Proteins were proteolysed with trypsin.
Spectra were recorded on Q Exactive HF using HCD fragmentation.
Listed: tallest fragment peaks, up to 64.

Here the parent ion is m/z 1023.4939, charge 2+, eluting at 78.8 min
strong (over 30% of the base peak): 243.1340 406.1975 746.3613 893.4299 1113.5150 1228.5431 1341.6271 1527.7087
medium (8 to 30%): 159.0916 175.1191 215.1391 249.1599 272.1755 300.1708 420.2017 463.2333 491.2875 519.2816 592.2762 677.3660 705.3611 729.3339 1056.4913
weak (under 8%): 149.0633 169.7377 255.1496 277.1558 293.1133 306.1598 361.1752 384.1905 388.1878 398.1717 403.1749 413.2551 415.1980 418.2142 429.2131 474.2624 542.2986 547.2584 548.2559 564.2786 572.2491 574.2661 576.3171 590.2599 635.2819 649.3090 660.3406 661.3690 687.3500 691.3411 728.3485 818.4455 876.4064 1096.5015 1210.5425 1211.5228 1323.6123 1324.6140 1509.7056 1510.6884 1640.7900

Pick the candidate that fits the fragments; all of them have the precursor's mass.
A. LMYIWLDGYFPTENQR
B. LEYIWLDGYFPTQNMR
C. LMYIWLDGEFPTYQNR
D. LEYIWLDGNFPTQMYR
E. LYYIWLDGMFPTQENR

B: LEYIWLDGYFPTQNMR. The number of matched b and y ions is 1 for A, 18 for B, 1 for C, 12 for D and 2 for E.

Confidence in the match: 99%
Peak identities: [(1113.5150, "y9"), (746.3613, "y6"), (1228.5431, "y10"), (243.1340, "b2"), (406.1975, "b3"), (1527.7087, "y12"), (1341.6271, "y11"), (893.4299, "y7"), (249.1599, "int(YI-28)"), (300.1708, "int(IW)"), (1056.4913, "y8"), (159.0916, "imm. W"), (215.1391, "a2"), (705.3611, "b5"), (491.2875, "a4"), (272.1755, "int(IW-28)"), (519.2816, "b4"), (592.2762, "int(EYIW)"), (729.3339, "y6-17"), (175.1191, "y1"), (463.2333, "int(YIW)"), (677.3660, "a5"), (420.2017, "y3"), (277.1558, "int(YI)"), (293.1133, "int(EY)"), (1640.7900, "y13"), (415.1980, "int(WLD)"), (548.2559, "y4"), (306.1598, "y2"), (818.4455, "b6"), (649.3090, "y5"), (1510.6884, "y12-17"), (413.2551, "int(IWL)"), (1211.5228, "y10-17"), (876.4064, "y7-17"), (576.3171, "int(YIWL)"), (388.1878, "b3-18"), (1324.6140, "y11-18 iso1"), (572.2491, "int(PTQNM)"), (1509.7056, "y12-18"), (1210.5425, "y10-18"), (687.3500, "b5-18"), (728.3485, "y6-18"), (403.1749, "y3-17"), (1323.6123, "y11-18")]